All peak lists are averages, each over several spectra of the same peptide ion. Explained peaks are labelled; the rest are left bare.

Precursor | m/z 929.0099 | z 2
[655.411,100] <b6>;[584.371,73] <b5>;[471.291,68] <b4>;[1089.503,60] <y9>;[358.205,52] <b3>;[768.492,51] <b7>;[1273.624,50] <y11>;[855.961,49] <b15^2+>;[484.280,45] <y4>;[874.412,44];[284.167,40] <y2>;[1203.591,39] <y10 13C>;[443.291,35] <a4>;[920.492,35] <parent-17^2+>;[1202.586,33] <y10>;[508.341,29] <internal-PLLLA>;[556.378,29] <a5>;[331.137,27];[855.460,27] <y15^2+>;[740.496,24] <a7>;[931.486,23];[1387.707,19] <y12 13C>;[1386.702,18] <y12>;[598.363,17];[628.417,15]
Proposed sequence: FPLLLALC[Carbamidomethyl]NSMISLHK (0.99)
PTMs: carbamidomethylation on C8
Calculated monoisotopic mass: 1856.0052 Da
Explained intensity: 87%
Order taken from the database: P2-L3, C8-I12, S13-L14

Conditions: Sample origin: Zea mays. The method of fragmentation was CID.